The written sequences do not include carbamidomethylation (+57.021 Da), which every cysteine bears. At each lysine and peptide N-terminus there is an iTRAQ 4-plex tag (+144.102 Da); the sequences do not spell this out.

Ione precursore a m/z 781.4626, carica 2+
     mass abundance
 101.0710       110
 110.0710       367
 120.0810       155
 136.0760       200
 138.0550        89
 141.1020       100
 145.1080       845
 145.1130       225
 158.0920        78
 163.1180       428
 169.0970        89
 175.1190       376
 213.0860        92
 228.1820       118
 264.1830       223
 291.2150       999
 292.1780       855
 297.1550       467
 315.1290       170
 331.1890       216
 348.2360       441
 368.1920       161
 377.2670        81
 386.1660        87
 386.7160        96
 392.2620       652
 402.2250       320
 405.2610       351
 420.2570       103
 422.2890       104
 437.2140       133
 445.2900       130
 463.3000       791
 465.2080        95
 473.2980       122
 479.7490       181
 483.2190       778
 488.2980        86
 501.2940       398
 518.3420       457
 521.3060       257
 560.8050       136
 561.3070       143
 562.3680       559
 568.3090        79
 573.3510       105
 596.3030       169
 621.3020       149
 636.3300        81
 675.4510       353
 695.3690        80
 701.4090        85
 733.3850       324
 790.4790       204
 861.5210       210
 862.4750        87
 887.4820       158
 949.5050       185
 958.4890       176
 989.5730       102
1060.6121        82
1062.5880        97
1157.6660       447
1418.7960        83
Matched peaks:
ion	m/z
y1	291.22
y2	392.26
y3	463.30
y4	562.37
y5	675.45
y6	790.48
y7	861.52
y8	989.57
y9	1060.61
y10	1157.67
b1	292.18
b2	405.26
b4	573.35
b5	701.41
b7	887.48
y3-18	445.29
a1	264.18
a2	377.27
PA-28 internal	141.10
PA internal	169.10
PAQ internal	297.16
QAD internal	315.13
PAQA internal	368.19
AQAD internal	386.17
PAQAD internal	483.22
PAQADI internal	596.30
immonium Q	101.07
immonium F	120.08
cleaved tag	145.11
Call: FLPAQADIVATK [99%]
Monoisotopic mass: 1560.9119 Da
Error: -0.8 ppm
Explained intensity: 59%
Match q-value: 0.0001
Neutral mass: 1560.911 Da
Termini: one end was not made by the enzyme
Order taken from the database: none

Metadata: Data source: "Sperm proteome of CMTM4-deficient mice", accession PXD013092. Sample source (organism): Mus musculus. Sample details: material: sperm; itraq mix: Cmtm4 knockout and wild type. The protein sample was treated with trypsin for digestion. Spectrometer: Q Exactive.